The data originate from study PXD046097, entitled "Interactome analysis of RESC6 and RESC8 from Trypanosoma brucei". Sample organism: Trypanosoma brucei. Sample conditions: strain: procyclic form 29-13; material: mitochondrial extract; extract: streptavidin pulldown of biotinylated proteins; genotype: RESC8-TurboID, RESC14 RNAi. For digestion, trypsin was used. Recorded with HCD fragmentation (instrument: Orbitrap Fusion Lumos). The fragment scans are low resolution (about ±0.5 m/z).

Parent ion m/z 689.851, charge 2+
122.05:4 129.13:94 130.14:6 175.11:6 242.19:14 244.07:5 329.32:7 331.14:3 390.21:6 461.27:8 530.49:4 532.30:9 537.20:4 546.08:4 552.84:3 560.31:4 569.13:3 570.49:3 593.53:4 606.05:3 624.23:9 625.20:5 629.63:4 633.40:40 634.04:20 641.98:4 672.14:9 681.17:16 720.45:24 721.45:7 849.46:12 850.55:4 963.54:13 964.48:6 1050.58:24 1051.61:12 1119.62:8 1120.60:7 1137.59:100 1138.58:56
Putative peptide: IKSSNESTAAGSAR [0.99]
Modified residues: none
Chemical formula: C54H95N19O23
Monoisotopic mass: 1377.6848 Da
Share of listed intensity explained: 66%
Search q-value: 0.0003
Source protein: Prokaryotic-type class I peptide chain release factors domain-containing protein (Tb10.70.7440, Q38CG3)
Protein's organism: Trypanosoma brucei
Labelled peaks: 175.11: y1, 242.19: b2, 329.32: b3, 390.21: y4, 461.27: y5, 530.49: b5, 532.30: y6, 560.31: y12-H2O^2+, 633.40: y7, 681.17: precursor-H2O^2+, 720.45: y8, 721.45: y8 M+1, 849.46: y9, 850.55: y9 M+1, 963.54: y10, 964.48: y10 M+1, 1050.58: y11, 1051.61: y11 M+1, 1119.62: y12-H2O, 1137.59: y12, 1138.58: y12 M+1